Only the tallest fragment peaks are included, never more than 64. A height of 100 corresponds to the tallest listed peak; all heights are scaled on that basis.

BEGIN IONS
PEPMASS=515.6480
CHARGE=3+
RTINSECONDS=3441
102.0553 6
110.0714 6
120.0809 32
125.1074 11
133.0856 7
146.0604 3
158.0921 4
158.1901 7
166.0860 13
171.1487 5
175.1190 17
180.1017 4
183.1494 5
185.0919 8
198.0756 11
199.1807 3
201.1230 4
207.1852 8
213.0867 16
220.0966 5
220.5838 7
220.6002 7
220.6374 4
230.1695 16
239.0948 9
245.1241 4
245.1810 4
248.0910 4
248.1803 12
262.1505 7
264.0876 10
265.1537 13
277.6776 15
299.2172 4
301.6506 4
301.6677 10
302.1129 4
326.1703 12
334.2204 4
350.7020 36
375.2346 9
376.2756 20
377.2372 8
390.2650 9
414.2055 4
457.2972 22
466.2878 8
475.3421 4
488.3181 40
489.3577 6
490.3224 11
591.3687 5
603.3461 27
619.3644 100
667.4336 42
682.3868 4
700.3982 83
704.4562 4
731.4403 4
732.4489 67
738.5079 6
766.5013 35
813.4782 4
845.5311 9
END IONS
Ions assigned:
| m/z | ion |
|---|---|
| 102.0553 | imm. E |
| 120.0809 | imm. F |
| 158.0921 | y1-NH3 |
| 175.1190 | y1 |
| 185.0919 | int PD-CO |
| 201.1230 | int LS |
| 213.0867 | int PD |
| 230.1695 | cleaved tag |
| 245.1241 | y2-NH3 |
| 262.1505 | y2 |
| 326.1703 | int LPD |
| 350.7020 | y6++ |
| 375.2346 | y3 |
| 377.2372 | b1 |
| 488.3181 | y4 |
| 490.3224 | b2 |
| 591.3687 | a3 |
| 603.3461 | y5 |
| 619.3644 | b3 |
| 682.3868 | y6-H2O |
| 700.3982 | y6 |
| 704.4562 | a4 |
| 732.4489 | b4 |
| 813.4782 | y7 |
| 845.5311 | b5 |
Match: (tmt)-FLEILPDLLSR - confident, 99%
PTMs: a TMT 6/10/11-plex tag on the N-terminus
Chemical formula: C70[13C]4H122N15[15N]O19
Calculated monoisotopic mass: 1543.9177 Da
Mass error: +2.9 ppm
Bonds covered: 10 of 10
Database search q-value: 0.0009
Taxon: Oceanidesulfovibrio marinus

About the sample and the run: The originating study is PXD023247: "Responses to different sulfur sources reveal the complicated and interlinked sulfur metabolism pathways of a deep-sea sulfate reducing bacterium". The specimen is from Oceanidesulfovibrio marinus. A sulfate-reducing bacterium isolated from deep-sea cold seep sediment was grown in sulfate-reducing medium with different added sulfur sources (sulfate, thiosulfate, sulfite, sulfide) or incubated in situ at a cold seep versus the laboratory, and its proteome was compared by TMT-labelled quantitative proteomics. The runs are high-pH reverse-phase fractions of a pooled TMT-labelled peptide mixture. Enzyme used for proteolysis: trypsin. Acquired on Q Exactive Plus with HCD.